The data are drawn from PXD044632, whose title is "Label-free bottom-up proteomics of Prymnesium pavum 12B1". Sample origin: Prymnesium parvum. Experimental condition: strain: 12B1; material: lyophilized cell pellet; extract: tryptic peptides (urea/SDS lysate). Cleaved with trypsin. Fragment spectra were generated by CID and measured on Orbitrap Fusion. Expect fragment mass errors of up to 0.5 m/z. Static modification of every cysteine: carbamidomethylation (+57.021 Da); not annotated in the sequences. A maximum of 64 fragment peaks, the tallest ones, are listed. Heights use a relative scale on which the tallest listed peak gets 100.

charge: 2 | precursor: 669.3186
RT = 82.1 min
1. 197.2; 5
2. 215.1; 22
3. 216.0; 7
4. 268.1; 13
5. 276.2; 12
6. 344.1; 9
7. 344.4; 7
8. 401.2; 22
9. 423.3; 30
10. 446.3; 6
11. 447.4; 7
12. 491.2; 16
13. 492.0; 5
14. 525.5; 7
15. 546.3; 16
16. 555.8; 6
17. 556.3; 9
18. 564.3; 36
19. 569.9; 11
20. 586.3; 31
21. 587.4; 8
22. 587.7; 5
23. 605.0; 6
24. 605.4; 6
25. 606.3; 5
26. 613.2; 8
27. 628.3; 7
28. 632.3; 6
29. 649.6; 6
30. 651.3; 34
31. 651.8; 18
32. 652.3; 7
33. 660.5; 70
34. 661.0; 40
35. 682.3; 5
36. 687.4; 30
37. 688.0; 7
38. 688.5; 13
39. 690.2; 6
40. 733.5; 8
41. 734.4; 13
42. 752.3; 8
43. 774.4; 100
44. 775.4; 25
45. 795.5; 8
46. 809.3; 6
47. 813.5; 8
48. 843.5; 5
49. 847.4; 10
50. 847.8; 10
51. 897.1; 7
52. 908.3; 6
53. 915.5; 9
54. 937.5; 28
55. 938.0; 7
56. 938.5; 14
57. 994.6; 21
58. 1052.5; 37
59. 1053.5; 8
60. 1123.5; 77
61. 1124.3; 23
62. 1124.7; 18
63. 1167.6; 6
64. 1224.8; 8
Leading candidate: LTADYSTYFTR
Confidence: almost certain
PTMs: none
Chemical formula: C61H88N14O20
Calculated monoisotopic mass: 1336.6299 Da
Share of listed intensity explained: 62%
Bond coverage: 8 of 10
Measured neutral mass: 1336.623 Da
Order not fixed by the main ion series: L1-T2, T10-R11
Identified fragments: 276.2 y2 | 423.3 y3 | 586.3 y4 | 687.4 y5 | 344.4 y5^2 | 774.4 y6 | 937.5 y7 | 1052.5 y8 | 1123.5 y9 | 215.1 b2 | 401.2 b4 | 564.3 b5 | 651.3 b6 | 752.3 b7 | 915.5 b8 | 197.2 b2-H2O | 268.1 b3-H2O | 546.3 b5-H2O | 734.4 b7-H2O | 660.5 precursor-H2O^2 | 587.4 y4 13C | 775.4 y6 13C | 1053.5 y8 13C